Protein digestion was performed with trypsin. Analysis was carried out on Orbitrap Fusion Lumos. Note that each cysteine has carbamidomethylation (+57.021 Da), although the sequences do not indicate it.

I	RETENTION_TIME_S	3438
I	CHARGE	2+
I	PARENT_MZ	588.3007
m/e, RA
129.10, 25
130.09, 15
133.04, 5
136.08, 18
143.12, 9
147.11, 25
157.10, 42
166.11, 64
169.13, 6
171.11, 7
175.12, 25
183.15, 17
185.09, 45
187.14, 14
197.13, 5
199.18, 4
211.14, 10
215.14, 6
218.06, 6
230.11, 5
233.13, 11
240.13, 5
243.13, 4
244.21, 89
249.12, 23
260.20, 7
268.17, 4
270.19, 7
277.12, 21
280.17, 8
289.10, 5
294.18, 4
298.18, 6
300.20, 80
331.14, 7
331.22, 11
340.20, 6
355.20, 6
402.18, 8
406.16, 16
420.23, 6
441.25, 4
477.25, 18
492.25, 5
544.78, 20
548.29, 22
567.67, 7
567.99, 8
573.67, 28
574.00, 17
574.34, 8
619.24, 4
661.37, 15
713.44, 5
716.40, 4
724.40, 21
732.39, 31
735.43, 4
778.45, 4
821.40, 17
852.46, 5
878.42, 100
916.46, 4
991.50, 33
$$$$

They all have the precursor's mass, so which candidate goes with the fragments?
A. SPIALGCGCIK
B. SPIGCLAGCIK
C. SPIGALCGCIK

B - SPIGCLAGCIK. Looking at matched b and y ions, we get 9 for A, 13 for B and 11 for C.

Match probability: 0.99
Annotation:
y1: 147.11
y2: 260.20
y3: 420.23
y4: 477.25
y5: 548.29
y6: 661.37
y7: 821.40
y8: 878.42
y9: 991.50
y10^2: 544.78
b2: 185.09
b3: 298.18
b4: 355.20
y1-H2O: 129.10
y1-NH3: 130.09
b3-H2O: 280.17
a2: 157.10
internal PIG: 268.17
internal AGC: 289.10
internal IGC: 331.14
internal GCLA: 402.18
imm. C(cam): 133.04